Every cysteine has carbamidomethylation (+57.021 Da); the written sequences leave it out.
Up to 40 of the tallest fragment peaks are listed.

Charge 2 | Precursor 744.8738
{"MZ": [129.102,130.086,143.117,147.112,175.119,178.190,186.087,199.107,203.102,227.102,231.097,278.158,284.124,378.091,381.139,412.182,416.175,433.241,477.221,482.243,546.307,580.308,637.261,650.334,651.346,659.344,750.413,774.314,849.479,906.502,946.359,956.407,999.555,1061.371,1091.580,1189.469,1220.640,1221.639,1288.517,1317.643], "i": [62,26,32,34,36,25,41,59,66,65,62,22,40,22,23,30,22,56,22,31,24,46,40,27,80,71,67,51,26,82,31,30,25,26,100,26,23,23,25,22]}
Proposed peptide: GNPEGQGVVAFGQTK
Confidence: very high
Modified residues: none
Chemical formula: C64H101N19O22
Calculated mass: 1487.7369 Da
Precursor mass error: -2.6 ppm
Explained intensity: 61%
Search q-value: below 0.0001
Order taken from the database: G1-N2, G5-Q6, G12-T14
Ion assignments: 129.102 [y1-H2O]; 130.086 [y1-NH3]; 147.112 [y1]; 186.087 [int. GQ]; 199.107 [int. PE-CO]; 227.102 [int. PE]; 284.124 [int. PEG]; 381.139 [b4-NH3]; 412.182 [int. PEGQ]; 433.241 [y4]; 580.308 [y5]; 650.334 [y13-H2O^2]; 651.346 [y6]; 659.344 [y13^2]; 750.413 [y7]; 849.479 [y8]; 906.502 [y9]; 1091.580 [y11]; 1220.640 [y12]; 1221.639 [y12 13C]

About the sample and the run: Sample from Homo sapiens. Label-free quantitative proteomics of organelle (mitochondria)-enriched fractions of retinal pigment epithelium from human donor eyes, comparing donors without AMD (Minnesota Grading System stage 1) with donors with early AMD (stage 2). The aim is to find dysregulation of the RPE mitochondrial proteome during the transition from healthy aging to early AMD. Enzymatic digestion was performed using trypsin. The instrument used was Orbitrap Fusion Lumos.